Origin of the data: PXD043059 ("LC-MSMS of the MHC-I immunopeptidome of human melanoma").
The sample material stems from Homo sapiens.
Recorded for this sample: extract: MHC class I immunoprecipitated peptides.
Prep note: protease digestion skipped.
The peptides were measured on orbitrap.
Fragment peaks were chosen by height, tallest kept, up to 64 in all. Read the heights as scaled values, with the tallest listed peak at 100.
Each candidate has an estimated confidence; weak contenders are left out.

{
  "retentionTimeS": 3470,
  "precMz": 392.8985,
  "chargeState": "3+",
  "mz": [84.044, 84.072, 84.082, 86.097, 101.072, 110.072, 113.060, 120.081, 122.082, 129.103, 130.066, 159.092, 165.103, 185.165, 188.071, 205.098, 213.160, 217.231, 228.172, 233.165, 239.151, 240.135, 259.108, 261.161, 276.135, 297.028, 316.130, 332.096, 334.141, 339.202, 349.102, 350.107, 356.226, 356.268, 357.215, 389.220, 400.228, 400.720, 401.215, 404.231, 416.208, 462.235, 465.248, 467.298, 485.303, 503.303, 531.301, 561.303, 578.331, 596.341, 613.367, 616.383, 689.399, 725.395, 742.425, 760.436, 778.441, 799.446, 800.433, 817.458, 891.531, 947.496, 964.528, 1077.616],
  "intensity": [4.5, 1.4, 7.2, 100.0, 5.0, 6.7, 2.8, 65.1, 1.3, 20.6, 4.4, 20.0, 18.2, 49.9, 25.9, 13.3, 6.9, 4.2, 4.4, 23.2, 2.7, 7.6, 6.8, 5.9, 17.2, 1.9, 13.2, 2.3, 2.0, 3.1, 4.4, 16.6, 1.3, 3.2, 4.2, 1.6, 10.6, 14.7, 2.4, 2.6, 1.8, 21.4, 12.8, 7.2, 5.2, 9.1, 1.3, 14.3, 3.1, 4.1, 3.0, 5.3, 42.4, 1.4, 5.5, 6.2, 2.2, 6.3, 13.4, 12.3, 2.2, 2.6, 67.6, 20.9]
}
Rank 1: VIFQKVKEW (99%)
Precursor mass error: +2.9 ppm; Matched intensity: 75%; Protein match: E3 ubiquitin-protein ligase MARCHF6 (MARCHF6, O60337); Taxon: Homo sapiens; Observed mass: 1175.674 Da; Residues the ladder does not order: none
Identified fragments:
- y(1)+, 205.098
- y(2)+, 334.141
- y(3)+, 462.235
- y(4)+, 561.303
- y(5)+, 689.399
- y(6)+, 817.458
- y(7)+, 964.528
- y(8)+, 1077.616
- b(2)+, 213.160
- b(5)+, 616.383
- y(2)-H2O+, 316.130
- y(6)-H2O+, 799.446
- y(6)-NH3+, 800.433
- y(6)-H2O++, 400.228
- y(6)-NH3++, 400.720
- y(7)-NH3+, 947.496
- a(2)+, 185.165
- int. KV, 228.172
- int. IF-CO, 233.165
- int. IF, 261.161
- int. FQ, 276.135
- int. VKE-H2O, 339.202
- int. KVK, 356.268
- int. VKE, 357.215
- int. IFQ, 389.220
- int. FQK, 404.231
- immonium E-H2O, 84.044
- immonium K-NH3, 84.082
- immonium L/I, 86.097
- immonium Q, 101.072
- immonium F, 120.081
- immonium W, 159.092